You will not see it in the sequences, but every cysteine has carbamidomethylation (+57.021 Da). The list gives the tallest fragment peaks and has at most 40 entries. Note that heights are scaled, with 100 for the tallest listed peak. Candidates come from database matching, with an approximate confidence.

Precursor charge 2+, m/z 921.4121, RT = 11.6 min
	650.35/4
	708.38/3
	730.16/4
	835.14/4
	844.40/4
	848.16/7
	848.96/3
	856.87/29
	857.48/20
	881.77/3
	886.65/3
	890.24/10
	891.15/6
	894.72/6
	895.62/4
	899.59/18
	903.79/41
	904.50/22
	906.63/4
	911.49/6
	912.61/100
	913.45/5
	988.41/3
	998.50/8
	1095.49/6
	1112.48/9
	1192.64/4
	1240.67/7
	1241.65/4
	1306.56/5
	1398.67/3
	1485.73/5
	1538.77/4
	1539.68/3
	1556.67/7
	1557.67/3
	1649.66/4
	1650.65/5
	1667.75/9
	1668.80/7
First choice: ERASGTGANSGGFNMTER
Estimated confidence: confident, 99%
Next best: none in contention
Calculated mass: 1840.8122 Da
From protein: J domain-containing protein (Tb11.01.2720, Q383I4)
Protein positions: 227-244
Observed mass: 1840.810 Da
Labelled peaks: 650.35 [y5], 844.40 [b9], 856.87 [y17 2+], 911.49 [y8], 912.61 [precursor-H2O 2+], 988.41 [b11], 998.50 [y9], 1095.49 [y10-NH3], 1112.48 [y10], 1192.64 [b13], 1240.67 [y12], 1241.65 [y12 iso1], 1306.56 [b14], 1398.67 [y14], 1485.73 [y15], 1556.67 [y16], 1557.67 [y16 iso1], 1649.66 [b17-H2O], 1650.65 [b17-NH3], 1667.75 [b17], 1668.80 [b17 iso1]

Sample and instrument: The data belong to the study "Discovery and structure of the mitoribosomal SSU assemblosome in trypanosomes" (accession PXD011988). Source organism: Trypanosoma brucei brucei TREU927. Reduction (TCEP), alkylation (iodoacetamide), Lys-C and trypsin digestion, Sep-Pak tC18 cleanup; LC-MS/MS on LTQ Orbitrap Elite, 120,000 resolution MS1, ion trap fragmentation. Digestion enzyme: trypsin. Recorded on LTQ Orbitrap Elite. Expect fragment mass errors of up to 0.5 m/z.